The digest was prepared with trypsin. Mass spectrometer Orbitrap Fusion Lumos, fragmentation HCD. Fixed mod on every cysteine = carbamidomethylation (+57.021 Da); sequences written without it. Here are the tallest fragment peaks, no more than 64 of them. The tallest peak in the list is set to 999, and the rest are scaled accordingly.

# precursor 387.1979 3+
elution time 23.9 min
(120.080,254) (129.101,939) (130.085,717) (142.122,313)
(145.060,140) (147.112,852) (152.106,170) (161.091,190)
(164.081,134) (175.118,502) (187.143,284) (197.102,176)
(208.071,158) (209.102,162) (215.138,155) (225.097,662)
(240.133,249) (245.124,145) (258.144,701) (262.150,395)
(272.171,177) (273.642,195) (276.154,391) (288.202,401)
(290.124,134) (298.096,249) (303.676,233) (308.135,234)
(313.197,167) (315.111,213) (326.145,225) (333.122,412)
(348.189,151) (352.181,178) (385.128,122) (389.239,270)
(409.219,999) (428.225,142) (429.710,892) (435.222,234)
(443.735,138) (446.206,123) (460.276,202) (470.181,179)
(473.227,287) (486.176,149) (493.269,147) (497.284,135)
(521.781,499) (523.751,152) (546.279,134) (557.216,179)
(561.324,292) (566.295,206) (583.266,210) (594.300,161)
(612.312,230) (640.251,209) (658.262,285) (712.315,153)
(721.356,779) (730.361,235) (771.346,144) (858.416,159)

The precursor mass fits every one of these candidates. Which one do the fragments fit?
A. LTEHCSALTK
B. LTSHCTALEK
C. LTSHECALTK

It's B: LTSHCTALEK. Matched b and y ions per candidate: 4 for A, 12 for B and 7 for C.

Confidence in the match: almost certain, 99%
Peak labels: y1-H2O at 129.101, y1-NH3 at 130.085, y1 at 147.112, a2 at 187.143, b2 at 215.138, y2-H2O at 258.144, y2 at 276.154, int(TSH-H2O) at 308.135, int(CTA-H2O) at 315.111, int(TSH) at 326.145, int(CTA) at 333.122, int(SHC) at 385.128, y3 at 389.239, y7²⁺ at 429.710, int(CTAL) at 446.206, y4 at 460.276, int(HCTA) at 470.181, y8²⁺ at 473.227, int(TSHC) at 486.176, y9²⁺ at 523.751, y5 at 561.324, y6 at 721.356, b7 at 771.346, y7 at 858.416